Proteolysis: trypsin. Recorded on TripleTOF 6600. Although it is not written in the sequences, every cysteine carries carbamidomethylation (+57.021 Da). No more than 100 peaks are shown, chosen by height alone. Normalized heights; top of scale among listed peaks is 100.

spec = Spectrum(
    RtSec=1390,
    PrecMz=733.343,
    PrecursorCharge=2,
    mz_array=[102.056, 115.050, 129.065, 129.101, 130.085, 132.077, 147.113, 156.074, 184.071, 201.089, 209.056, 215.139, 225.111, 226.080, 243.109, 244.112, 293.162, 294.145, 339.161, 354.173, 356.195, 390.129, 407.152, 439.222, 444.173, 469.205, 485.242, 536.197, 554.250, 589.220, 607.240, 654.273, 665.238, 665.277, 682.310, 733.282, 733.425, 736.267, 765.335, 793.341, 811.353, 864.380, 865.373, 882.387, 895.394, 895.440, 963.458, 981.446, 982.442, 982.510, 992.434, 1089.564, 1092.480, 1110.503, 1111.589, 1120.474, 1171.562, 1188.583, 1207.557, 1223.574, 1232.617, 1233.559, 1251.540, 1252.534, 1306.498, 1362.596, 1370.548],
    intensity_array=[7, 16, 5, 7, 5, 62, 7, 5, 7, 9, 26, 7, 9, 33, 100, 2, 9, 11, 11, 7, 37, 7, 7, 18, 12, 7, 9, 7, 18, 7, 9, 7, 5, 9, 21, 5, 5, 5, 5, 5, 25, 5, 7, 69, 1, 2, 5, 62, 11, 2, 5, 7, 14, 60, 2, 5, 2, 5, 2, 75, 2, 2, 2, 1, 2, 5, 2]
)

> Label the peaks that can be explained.
mz,ion
147.113,y1 +K
439.222,y3 +YE
554.250,y4 +D
682.310,y5 +Q
811.353,y6 +E
882.387,y7 +A
981.446,y8 +V
1110.503,y9 +E
1223.574,y10 +I
243.109,b2 +NQ
356.195,b3 +I
485.242,b4 +E
130.085,y1-NH3
665.277,y5-NH3
793.341,y6-H2O
864.380,y7-H2O
865.373,y7-NH3
963.458,y8-H2O
1092.480,y9-H2O
226.080,b2-NH3
339.161,b3-NH3
201.089,internal-AE
444.173,internal-AEQD
102.056,Imm-E
244.112,b2 isotope
982.442,y8 isotope

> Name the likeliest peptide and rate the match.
{"NQIEVAEQDYEK": "99%"}

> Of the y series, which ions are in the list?
y1, y3, y4, y5, y6, y7, y8, y9 and y10.

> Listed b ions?
b2, b3 and b4.